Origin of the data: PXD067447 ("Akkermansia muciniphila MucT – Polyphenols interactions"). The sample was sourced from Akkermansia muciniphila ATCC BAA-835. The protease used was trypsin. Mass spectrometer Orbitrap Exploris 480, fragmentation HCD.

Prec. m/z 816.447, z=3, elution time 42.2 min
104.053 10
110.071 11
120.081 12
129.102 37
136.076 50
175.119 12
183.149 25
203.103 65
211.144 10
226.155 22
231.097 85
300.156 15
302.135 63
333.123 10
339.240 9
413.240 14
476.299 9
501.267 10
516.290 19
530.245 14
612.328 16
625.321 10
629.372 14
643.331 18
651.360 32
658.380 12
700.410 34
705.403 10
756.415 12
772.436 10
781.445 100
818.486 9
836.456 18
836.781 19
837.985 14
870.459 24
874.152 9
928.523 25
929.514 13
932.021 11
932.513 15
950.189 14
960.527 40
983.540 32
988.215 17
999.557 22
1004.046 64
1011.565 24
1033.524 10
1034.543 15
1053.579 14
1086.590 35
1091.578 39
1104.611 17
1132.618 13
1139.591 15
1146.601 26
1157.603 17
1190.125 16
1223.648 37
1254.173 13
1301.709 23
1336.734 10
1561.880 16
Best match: ITSKDIPDIYPIGSEIMVQVTK, high, 90%
Mods: none
Formula: C110H183N25O35S
Calculated monoisotopic mass: 2446.3029 Da
Explained intensity: 24%
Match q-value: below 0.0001
Organism: Akkermansia muciniphila
Residues the ladder does not order: I1-I6, P7-D8, P11-I12, S14-E15, M17-K22
Ion assignments:
- 104.053: imm(M)
- 129.102: y1-H2O
- 136.076: imm(Y)
- 413.240: b4-NH3
- 651.360: y12^2
- 658.380: b6
- 705.403: y6
- 818.486: y7
- 870.459: b8
- 929.514: y8-H2O
- 983.540: b9
- 1034.543: y9
- 1091.578: y10
- 1146.601: b10
- 1301.709: y12
Looks chimeric with: TEALDLIKDGTVSGGMIPKIHSAIDALNAGVR (4+, m/z 816.44): y1 175.119, b2 231.097, b3 302.135, y5 516.290, b5 530.245, y6 629.372, b6 643.331, y7 700.410, b7 756.415, y9 928.523, y10 999.557, y11 1086.590, b11 1157.603, y12 1223.648, y13 1336.734, y15 1561.880